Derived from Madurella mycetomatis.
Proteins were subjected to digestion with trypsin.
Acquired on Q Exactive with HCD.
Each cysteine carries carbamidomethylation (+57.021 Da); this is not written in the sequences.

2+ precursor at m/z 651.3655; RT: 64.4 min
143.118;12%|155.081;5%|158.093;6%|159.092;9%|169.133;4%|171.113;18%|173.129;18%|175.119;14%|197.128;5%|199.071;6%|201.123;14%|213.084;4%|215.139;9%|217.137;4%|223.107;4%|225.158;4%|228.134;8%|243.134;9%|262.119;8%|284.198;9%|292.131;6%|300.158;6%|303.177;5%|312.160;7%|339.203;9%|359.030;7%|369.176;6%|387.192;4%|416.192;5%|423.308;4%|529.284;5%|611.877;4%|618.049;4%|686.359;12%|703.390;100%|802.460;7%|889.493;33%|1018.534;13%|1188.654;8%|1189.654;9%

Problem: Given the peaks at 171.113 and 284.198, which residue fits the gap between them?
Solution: Between the peaks lies a gap of 113.085, matching leucine or isoleucine (L/I), for which the residue mass is 113.084.

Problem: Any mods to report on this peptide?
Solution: Nope.

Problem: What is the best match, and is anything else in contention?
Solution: IGLESVPGFNLR
How sure: confident, 99%

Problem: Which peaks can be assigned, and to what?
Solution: 175.119 y1; 703.390 y6; 802.460 y7; 889.493 y8; 1018.534 y9; 171.113 b2; 284.198 b3; 158.093 y1-17; 686.359 y6-17; 143.118 a2; 155.081 int(PG); 169.133 int(VP-28); 197.128 int(VP); 215.139 int(LE-28); 228.134 int(NL); 243.134 int(LE); 262.119 int(FN); 300.158 int(GLE); 416.192 int(PGFN)

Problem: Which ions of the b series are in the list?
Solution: b2 and b3.